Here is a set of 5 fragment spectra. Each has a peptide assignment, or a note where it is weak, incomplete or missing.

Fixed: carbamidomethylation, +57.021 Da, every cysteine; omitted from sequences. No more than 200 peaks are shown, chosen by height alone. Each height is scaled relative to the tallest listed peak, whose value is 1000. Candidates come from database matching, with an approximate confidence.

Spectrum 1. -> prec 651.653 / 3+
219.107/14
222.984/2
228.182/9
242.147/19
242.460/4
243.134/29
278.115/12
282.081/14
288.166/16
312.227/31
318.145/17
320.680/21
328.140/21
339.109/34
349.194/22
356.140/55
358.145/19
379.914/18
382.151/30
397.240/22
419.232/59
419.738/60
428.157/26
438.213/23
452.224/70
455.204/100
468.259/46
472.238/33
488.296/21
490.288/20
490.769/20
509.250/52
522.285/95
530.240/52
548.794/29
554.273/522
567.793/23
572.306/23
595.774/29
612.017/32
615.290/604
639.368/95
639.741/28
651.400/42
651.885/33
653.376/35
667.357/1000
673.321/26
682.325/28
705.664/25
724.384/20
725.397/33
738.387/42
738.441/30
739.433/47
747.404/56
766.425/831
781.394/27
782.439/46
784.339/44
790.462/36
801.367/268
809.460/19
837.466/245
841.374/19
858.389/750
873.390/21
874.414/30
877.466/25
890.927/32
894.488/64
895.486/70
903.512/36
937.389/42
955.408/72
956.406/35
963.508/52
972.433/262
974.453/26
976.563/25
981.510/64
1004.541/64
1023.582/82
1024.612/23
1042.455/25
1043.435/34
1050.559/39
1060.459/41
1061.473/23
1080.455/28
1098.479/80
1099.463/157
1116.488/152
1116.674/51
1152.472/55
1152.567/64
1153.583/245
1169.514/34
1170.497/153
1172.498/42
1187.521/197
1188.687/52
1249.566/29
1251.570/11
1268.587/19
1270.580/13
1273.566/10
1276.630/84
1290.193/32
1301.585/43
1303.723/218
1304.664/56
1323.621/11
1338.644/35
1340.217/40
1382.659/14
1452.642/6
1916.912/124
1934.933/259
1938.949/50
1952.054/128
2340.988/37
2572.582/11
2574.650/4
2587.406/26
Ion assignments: 278.115 = YN internal | 312.227 = VVI internal | 318.145 = W[+31.9898]V internal | 328.140 = a(2) | 356.140 = b(2) | 419.232 = b(7)++ | 452.224 = y(3) | 455.204 = b(3) | 530.240 = y(8)++ | 554.273 = b(4) | 567.793 = b(11)-H2O++ | 615.290 = y(4) | 667.357 = b(5) | 766.425 = b(6) | 784.339 = y(5)-NH3 | 801.367 = y(5) | 837.466 = b(7) | 841.374 = y(6)-NH3 | 858.389 = y(6) | 894.488 = b(8) | 895.486 = b(8) M+1 | 955.408 = y(7)-NH3 | 956.406 = y(7)-NH3 M+1 | 963.508 = b(9)-H2O | 972.433 = y(7) | 981.510 = b(9) | 1098.479 = y(9)-H2O | 1099.463 = y(9)-NH3 | 1116.488 = y(9) | 1152.567 = b(11) | 1169.514 = y(10)-H2O | 1170.497 = y(10)-NH3 | 1187.521 = y(10) | 1268.587 = y(11)-H2O | 1338.644 = b(12) | 1382.659 = y(12)-NH3
Sequence: HW[+31.9898]VVIVAGSNGWYNYR (high)
Theoretical neutral mass: 1951.9329 Da; Observed mass: 1951.937 Da; Order taken from the database: H1-W2, N14-R16

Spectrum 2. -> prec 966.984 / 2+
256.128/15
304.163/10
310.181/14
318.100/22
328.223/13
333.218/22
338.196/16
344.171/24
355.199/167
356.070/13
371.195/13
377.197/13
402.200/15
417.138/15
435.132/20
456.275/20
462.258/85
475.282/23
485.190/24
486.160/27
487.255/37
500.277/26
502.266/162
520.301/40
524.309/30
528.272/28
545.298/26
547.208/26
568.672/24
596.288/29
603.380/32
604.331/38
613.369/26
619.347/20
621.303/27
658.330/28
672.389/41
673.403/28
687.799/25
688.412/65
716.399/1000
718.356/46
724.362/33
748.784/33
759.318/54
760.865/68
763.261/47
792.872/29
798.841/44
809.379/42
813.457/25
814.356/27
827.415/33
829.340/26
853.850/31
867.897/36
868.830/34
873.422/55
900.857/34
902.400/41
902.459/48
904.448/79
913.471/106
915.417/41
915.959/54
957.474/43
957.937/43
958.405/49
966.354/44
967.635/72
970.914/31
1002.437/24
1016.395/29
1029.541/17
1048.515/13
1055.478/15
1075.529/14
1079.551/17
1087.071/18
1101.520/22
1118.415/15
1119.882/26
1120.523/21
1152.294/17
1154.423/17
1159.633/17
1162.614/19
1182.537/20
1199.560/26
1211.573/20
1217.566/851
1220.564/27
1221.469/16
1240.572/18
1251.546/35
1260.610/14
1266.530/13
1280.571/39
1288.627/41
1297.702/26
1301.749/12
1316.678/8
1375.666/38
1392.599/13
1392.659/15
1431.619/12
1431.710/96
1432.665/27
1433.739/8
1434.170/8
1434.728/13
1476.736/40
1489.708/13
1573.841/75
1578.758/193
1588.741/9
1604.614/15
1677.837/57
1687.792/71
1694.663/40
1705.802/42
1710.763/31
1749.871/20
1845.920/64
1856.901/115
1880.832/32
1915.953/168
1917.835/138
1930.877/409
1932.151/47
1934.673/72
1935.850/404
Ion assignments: 256.128 = b(3) | 304.163 = y(2) | 355.199 = b(4) | 371.195 = IQE internal | 502.266 = b(5) | 528.272 = y(4)-NH3 | 545.298 = y(4) | 716.399 = b(6) | 813.457 = b(7) | 904.448 = y(7) | 1002.437 = y(8)-NH3 | 1029.541 = b(9) | 1120.523 = y(9) | 1199.560 = y(10)-H2O | 1217.566 = y(10) | 1431.710 = y(11) | 1578.758 = y(12) | 1677.837 = y(13) | 1845.920 = y(15)
Sequence: SPAVFK[+86.0368]PTDEETIQER (high)
Theoretical neutral mass: 1931.9476 Da; Observed mass: 1931.953 Da; Order taken from the database: P2-A3, T8-D9, E10-T12, I13-Q14, E15-R16

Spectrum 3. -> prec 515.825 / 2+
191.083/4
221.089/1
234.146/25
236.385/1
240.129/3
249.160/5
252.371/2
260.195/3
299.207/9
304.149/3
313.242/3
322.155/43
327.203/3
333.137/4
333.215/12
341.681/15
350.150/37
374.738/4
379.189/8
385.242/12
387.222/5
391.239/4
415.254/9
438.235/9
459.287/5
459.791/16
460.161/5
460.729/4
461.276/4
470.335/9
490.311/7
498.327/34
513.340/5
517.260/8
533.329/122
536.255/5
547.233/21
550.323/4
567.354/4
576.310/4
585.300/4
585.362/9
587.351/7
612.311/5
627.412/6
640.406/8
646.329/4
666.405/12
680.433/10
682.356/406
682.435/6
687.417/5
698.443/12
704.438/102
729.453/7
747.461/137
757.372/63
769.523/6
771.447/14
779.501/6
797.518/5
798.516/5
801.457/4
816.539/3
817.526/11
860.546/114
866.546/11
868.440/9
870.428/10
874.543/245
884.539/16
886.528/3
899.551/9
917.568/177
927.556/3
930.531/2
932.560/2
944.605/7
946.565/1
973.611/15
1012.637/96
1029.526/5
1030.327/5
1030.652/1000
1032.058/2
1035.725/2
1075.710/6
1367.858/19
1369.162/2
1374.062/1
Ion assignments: 260.195 = y(2) | 299.207 = a(4) | 327.203 = b(4) | 391.239 = y(3) | 490.311 = y(4) | 640.406 = b(6) | 687.417 = y(5)-NH3 | 704.438 = y(5) | 771.447 = b(7) | 817.526 = y(6) | 874.543 = y(7) | 884.539 = b(8) | 973.611 = y(8)
Sequence: GVGLK[+86.0368]VMIK (very low)
Observed mass: 1029.635 Da

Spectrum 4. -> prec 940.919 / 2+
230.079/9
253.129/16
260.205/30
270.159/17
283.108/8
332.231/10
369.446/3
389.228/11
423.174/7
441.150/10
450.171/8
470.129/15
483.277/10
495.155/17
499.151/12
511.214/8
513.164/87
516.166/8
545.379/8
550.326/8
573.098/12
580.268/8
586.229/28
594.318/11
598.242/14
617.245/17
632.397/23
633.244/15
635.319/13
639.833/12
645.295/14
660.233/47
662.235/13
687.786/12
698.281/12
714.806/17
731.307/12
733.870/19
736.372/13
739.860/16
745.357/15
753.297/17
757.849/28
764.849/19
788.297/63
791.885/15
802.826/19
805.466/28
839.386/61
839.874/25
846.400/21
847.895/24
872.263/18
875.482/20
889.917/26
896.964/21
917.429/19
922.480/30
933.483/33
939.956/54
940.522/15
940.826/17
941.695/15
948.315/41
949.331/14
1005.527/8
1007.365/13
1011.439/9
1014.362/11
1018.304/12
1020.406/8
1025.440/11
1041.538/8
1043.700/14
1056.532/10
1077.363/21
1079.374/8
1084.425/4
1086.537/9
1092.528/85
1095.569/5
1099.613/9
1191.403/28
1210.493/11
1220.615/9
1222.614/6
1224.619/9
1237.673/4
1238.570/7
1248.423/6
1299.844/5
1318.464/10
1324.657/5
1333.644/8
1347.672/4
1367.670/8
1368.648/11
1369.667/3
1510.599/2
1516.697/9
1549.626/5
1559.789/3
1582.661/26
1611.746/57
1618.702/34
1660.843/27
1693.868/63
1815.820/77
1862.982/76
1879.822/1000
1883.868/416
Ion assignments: 495.155 = b(4)-H2O | 513.164 = b(4) | 632.397 = y(5) | 660.233 = b(5) | 757.849 = y(13)++ | 788.297 = b(6) | 839.386 = y(14)++ | 875.482 = y(8) | 948.315 = b(7) | 1092.528 = y(10) | 1191.403 = b(10) | 1248.423 = b(11) | 1367.670 = y(12) | 1879.822 = parent
Sequence: SDYM[+15.9949]FQCGADGSKALK[+86.0368] selected as M+1 (low); SDYM[+15.9949]FQCGADGSK[+86.0368]ALK selected as M+1 (very low)
Same sequence; the site is what is uncertain.
Observed mass: 1879.823 Da (M+1 peak)

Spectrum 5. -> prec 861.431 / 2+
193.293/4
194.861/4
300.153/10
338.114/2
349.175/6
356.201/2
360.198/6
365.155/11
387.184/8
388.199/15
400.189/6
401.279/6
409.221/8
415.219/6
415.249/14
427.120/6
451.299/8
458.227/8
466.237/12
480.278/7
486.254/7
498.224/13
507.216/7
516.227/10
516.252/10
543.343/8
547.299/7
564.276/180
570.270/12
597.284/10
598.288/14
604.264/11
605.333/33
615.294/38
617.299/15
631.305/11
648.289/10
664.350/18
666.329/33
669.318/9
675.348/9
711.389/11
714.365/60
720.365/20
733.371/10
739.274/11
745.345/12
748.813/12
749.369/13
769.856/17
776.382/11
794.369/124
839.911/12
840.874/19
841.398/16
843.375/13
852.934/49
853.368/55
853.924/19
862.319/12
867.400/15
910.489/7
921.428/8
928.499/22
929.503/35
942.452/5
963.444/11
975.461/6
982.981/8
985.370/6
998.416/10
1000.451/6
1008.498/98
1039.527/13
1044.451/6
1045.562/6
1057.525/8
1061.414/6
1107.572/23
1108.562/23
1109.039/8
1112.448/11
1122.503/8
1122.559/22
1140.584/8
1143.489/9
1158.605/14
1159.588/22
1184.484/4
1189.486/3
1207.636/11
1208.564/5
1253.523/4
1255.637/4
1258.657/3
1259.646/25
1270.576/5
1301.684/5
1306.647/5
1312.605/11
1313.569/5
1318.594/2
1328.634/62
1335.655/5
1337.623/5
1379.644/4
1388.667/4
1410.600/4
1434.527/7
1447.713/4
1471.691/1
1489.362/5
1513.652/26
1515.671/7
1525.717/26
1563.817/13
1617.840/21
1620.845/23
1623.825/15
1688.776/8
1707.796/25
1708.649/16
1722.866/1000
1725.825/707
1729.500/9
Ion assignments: 387.184 = b(4) | 498.224 = b(5)-H2O | 516.227 = b(5) | 564.276 = y(4) | 597.284 = b(6)-H2O | 615.294 = b(6) | 648.289 = y(5)-NH3 | 714.365 = b(7) | 794.369 = y(6) | 852.934 = parent-NH3++ | 910.489 = b(8)-H2O | 928.499 = b(8) | 1008.498 = y(7) | 1039.527 = b(9)-H2O | 1057.525 = b(9) | 1107.572 = y(8) | 1140.584 = b(10)-H2O | 1158.605 = b(10) | 1255.637 = b(11) | 1335.655 = y(10) | 1447.713 = y(11)-NH3 | 1563.817 = y(12)
Sequence: SAVEEVVK[+86.0368]ETPEYR (low)
Observed mass: 1720.847 Da

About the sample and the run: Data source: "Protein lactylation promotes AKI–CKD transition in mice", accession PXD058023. Origin (species): Mus musculus. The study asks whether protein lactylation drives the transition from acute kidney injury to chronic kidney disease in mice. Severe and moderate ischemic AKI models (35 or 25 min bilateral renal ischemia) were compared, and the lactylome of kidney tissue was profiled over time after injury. The sample was digested using trypsin. Acquisition was done on timsTOF Pro. Peaks come from MaxQuant's processed lists, in which most multiply charged fragments are given as 1+.